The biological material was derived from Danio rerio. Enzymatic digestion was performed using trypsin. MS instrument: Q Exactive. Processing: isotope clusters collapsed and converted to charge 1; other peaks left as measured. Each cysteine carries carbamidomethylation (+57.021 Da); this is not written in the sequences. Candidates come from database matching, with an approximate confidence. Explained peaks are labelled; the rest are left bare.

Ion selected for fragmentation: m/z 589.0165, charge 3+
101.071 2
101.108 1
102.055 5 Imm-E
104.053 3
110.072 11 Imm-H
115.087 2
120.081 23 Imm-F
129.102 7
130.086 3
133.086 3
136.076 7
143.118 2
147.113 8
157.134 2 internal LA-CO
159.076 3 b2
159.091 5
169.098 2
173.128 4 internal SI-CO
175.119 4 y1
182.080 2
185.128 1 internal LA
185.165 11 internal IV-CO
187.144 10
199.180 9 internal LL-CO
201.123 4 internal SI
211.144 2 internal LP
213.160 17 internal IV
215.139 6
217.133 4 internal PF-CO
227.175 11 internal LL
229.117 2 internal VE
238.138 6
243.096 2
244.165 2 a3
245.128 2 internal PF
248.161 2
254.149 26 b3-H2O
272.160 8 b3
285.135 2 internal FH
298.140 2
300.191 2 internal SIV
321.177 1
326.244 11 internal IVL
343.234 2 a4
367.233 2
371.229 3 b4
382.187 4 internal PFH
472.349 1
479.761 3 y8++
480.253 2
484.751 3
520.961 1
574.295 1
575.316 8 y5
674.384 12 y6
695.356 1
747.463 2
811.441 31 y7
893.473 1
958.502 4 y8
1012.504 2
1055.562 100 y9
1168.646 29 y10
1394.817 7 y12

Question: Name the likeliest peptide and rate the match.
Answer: ASIVLLLPFHVESLAR
Estimated probability: 99%

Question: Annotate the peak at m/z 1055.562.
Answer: The annotation at m/z 1055.562 is y9, which stands for the last 9 residues (PFHVESLAR), charge 1+.

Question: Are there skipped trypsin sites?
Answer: It has none.